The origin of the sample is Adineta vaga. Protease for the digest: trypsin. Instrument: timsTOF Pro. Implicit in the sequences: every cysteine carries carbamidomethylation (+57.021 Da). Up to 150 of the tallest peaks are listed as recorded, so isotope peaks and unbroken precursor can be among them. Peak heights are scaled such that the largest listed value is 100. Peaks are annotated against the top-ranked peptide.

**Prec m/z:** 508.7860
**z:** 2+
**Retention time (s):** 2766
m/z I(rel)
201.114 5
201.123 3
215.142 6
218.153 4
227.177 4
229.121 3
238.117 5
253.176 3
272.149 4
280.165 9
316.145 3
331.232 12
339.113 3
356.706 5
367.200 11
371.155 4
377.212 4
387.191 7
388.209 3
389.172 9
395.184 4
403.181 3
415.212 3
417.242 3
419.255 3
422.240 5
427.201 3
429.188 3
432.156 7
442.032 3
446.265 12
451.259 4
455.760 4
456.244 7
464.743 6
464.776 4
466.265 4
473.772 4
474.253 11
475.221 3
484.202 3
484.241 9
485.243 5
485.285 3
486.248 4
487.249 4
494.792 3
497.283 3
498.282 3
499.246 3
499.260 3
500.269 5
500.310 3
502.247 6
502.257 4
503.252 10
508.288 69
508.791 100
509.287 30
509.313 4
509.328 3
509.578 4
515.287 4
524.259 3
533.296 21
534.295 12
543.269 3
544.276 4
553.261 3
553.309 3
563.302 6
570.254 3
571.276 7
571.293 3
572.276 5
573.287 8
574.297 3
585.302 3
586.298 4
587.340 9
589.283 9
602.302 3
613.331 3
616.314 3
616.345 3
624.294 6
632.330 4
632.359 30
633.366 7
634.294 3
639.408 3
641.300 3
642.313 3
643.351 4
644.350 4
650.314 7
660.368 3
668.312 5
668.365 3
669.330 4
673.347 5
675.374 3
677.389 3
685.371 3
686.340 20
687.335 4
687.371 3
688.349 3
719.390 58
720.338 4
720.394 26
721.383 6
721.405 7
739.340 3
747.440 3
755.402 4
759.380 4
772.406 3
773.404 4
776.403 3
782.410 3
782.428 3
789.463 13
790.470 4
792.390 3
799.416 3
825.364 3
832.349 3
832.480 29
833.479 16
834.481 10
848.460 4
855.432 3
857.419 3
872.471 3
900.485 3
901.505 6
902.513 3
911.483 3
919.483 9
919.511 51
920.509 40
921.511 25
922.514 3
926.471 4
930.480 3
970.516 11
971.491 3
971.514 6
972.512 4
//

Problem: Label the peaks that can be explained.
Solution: 218.153 -> y2 +AK | 331.232 -> y3 +I | 446.265 -> y4 +D | 533.296 -> y5 +S | 632.359 -> y6 +V | 719.390 -> y7 +S | 832.480 -> y8 +L | 919.511 -> y9 +S | 686.340 -> b7 | 799.416 -> b8 +I | 201.123 -> y2-17 | 515.287 -> y5-18 | 901.505 -> y9-18 | 451.259 -> y9-18^2 | 280.165 -> b3-18 | 367.200 -> b4-18 | 466.265 -> b5-18 | 553.309 -> b6-18 | 668.312 -> b7-18 | 500.269 -> prec-17^2 | 229.121 -> internal DI | 387.191 -> internal SDIA | 534.295 -> y5 M+1 | 633.366 -> y6 M+1 | 720.394 -> y7 M+1 | 833.479 -> y8 M+1 | 834.481 -> y8 M+2 | 902.513 -> y9-18 M+1 | 920.509 -> y9 M+1 | 921.511 -> y9 M+2 | 922.514 -> y9 M+3

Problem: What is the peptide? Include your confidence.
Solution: PSLSVSDIAK 99%

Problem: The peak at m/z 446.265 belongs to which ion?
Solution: The ion y4 accounts for m/z 446.265: the last 4 residues (DIAK), charge 1+.